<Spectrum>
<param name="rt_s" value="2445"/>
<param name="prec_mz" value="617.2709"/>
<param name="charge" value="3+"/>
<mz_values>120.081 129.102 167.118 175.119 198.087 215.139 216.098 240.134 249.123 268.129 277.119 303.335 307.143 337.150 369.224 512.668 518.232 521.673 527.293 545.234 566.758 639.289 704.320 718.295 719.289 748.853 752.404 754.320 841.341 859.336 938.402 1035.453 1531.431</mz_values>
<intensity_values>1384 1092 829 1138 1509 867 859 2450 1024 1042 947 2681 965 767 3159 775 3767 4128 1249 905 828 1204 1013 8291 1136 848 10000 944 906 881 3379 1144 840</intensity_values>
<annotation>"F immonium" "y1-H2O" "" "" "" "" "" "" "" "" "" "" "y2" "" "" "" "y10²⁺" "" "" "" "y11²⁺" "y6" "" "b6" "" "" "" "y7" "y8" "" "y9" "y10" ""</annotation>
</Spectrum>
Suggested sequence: ARDC(cam)TNPPPSN(deam)GGAFC(cam)K, highly likely
PTMs: carbamidomethylation on C4, deamidation on N11 and carbamidomethylation on C16 | Elemental formula: C75H116N24O27S2 | Mass error: +1.4 ppm | Explained intensity: 38% | Cleavages seen: 7 of 16 | Protein: Hemicentin-1 (HMCN1, A0A2B4SKM3) | Protein's organism: Stylophora pistillata | Precursor neutral mass: 1848.791 Da | Order not fixed by the main ion series: A1-N6, G12-F15, C16-K17

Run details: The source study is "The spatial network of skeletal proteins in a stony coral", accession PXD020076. The sample was sourced from Stylophora pistillata. Sample details: material: skeleton (cleaned skeletal powder); treatment: BS3 cross-linking; extract: EDTA-soluble skeletal organic matrix. The protease here was trypsin. Instrument for these spectra: Q Exactive HF.